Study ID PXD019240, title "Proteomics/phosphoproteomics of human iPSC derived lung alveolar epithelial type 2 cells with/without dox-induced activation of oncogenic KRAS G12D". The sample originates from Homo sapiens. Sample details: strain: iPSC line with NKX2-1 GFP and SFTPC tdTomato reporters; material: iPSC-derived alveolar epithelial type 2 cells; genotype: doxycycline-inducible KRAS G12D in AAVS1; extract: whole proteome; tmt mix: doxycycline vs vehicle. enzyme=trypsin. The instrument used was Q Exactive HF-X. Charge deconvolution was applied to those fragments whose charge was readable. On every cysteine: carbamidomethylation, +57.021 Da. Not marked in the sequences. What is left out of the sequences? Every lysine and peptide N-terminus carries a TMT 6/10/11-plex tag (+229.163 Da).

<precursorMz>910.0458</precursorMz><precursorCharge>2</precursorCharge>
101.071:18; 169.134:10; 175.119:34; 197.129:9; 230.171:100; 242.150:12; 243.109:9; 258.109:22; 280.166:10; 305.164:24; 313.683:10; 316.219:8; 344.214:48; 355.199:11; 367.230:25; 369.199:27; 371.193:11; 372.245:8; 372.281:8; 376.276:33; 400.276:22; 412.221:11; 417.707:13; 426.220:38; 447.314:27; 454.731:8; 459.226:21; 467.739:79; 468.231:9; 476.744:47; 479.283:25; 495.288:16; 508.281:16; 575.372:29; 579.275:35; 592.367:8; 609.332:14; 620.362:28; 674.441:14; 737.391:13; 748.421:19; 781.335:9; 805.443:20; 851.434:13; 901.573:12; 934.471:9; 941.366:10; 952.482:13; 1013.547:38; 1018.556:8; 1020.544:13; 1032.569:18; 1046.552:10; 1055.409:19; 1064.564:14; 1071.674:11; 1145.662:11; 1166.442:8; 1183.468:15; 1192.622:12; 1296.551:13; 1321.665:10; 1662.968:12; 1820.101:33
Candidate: NYIQGINLVQAK (prob. 99%)
Modifications: only the fixed ones | Chemical formula: C77[13C]8H141N19[15N]2O22 | Calculated monoisotopic mass: 1818.0769 Da | Cleavages seen: 10 of 11 | Species: Homo sapiens | Measured neutral mass: 1818.077 Da | Order not fixed by the main ion series: Y2-I3
Marked peaks: 376.276 = y1 +K, 447.314 = y2 +A, 575.372 = y3 +Q, 674.441 = y4 +V, 901.573 = y6 +NL, 1071.674 = y8 +GI, 344.214 = b1 +N, 620.362 = b3 +YI, 748.421 = b4 +Q, 805.443 = b5 +G, 1032.569 = b7 +IN, 1145.662 = b8 +L, 316.219 = a1, 479.283 = a2, 592.367 = a3, 101.071 = imm. Q, 230.171 = whole tag